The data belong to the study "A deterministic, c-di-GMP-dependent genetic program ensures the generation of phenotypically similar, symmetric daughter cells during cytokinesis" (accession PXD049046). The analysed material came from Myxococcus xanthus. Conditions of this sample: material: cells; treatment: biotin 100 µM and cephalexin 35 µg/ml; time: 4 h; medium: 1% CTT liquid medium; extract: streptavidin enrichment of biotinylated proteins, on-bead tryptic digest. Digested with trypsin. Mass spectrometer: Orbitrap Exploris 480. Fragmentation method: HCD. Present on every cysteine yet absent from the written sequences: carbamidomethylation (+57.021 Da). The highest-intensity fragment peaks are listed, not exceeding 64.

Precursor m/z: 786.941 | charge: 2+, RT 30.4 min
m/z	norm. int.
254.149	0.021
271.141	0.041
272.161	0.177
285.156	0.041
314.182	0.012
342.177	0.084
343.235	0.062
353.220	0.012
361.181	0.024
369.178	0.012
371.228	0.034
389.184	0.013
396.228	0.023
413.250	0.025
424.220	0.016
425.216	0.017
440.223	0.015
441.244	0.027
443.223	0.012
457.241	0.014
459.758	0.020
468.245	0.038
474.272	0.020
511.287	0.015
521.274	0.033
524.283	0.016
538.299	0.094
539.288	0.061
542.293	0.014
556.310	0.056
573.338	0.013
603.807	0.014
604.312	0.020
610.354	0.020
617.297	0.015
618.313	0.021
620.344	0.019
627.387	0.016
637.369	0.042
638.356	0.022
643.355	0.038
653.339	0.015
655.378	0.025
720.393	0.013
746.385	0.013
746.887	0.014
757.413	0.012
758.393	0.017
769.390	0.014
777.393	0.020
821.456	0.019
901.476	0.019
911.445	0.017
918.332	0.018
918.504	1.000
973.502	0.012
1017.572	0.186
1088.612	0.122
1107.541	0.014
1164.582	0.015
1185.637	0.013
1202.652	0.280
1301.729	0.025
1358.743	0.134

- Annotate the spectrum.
  361.18 (y3); 474.27 (y4); 573.34 (y5); 821.46 (y7); 918.50 (y8); 459.76 (y8(2+)); 1017.57 (y9); 1088.61 (y10); 1202.65 (y11); 1301.73 (y12); 1358.74 (y13); 272.16 (b3); 371.23 (b4); 556.31 (b6); 655.38 (b7); 457.24 (y4-NH3); 901.48 (y8-NH3); 1185.64 (y11-NH3); 254.15 (b3-H2O); 353.22 (b4-H2O); 468.25 (b5-NH3); 538.30 (b6-H2O); 539.29 (b6-NH3); 637.37 (b7-H2O); 638.36 (b7-NH3); 343.24 (a4); 627.39 (a7); 271.14 (GVN internal); 285.16 (VNA internal); 342.18 (GVNA internal)

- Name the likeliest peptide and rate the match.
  {"TIGVNAVPTFVLGER": 0.99}

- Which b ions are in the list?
  b3, b4, b6 and b7.

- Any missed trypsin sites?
  It has none.